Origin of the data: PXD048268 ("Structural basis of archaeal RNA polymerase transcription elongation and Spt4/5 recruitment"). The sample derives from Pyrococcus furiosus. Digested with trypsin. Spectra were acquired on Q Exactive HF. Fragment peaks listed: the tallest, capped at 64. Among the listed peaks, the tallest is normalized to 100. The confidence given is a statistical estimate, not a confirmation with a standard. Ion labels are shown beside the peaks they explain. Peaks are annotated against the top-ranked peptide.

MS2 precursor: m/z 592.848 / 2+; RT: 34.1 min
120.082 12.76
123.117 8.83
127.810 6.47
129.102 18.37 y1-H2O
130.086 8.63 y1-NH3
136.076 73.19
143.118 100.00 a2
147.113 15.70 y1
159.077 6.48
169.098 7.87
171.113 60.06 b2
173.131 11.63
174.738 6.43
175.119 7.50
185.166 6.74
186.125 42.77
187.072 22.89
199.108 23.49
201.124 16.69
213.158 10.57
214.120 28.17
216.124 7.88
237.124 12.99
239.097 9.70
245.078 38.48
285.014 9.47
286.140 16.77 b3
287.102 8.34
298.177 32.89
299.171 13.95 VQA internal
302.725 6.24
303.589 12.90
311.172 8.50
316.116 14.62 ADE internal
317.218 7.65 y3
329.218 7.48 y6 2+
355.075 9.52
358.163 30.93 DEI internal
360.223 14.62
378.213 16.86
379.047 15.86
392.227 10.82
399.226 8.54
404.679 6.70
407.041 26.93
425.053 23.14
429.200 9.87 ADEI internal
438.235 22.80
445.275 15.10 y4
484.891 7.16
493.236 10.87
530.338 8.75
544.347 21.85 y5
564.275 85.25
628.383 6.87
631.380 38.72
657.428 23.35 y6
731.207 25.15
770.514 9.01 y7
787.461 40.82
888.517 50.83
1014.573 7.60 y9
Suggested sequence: VADEILVQAVK, confident
PTMs: none
Explained intensity: 30%
Backbone bonds with an ion: 8 of 10
Stretches of unproven order: V1-A2, A9-V10